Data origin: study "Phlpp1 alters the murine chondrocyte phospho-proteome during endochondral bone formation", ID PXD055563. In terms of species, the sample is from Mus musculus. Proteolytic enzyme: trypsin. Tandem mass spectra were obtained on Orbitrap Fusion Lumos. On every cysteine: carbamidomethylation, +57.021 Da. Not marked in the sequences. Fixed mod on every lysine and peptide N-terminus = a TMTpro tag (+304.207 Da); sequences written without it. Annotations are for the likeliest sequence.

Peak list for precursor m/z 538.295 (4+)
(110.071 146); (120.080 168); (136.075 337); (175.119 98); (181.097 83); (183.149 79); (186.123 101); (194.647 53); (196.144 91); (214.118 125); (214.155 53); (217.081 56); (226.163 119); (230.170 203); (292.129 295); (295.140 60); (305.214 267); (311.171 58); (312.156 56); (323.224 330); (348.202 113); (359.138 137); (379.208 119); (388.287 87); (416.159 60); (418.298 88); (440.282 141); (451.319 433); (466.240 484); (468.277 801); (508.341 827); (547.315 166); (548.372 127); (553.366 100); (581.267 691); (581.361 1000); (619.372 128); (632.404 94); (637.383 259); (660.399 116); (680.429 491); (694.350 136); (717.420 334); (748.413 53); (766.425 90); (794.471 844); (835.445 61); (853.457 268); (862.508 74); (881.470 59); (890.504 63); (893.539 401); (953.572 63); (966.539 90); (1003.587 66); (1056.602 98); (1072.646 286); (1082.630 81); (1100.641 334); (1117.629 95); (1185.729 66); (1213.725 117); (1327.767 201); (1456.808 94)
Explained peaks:
y1 +R 175.119
y3 +GF 379.208
y4 +S 466.240
y5 +D 581.267
y6 +L 694.350
b6 953.572
b7 +F 1100.641
b8 +I 1213.725
b9 +N 1327.767
b10 +E 1456.808
b7-H2O 1082.630
a7 1072.646
a8 1185.729
SGF internal 292.129
imm. H 110.071
imm. F 120.080
tag ion 305.214
Call: PLHISTFINELDSGFR
Probability: 0.98
Share of listed intensity explained: 28%
Backbone bonds with an ion: 9 of 15
Protein: Translin (Tsn, Q62348)
Position in protein: 167-182
Observed mass: 2149.151 Da
Order not fixed by the main ion series: P1-T6, G14-F15